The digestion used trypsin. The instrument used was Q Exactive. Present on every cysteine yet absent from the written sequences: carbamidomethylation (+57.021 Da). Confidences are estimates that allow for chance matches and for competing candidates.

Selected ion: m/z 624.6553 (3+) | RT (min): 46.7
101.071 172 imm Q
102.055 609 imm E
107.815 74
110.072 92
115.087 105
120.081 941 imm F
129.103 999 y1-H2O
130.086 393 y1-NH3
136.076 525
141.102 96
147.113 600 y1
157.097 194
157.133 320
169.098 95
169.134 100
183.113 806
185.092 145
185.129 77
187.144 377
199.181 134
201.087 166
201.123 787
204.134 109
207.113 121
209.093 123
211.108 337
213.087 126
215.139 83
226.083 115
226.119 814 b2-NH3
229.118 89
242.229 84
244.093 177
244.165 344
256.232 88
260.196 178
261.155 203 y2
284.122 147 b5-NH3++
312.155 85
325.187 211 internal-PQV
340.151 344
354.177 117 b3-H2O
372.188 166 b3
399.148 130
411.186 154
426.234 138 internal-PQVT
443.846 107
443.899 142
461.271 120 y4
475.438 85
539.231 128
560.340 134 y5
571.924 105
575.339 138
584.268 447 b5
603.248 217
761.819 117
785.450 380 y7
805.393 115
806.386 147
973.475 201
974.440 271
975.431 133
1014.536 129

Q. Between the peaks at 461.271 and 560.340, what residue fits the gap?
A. The peaks are 99.069 apart, matching valine (V) with residue mass 99.068.

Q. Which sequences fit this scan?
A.
* KNEPDFQDLPQVTVNK (confident, 99%)

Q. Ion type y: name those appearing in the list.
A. y1, y2, y4, y5 and y7.

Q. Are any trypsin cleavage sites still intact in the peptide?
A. 1; cleavage was missed after K1.

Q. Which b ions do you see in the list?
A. b3 and b5.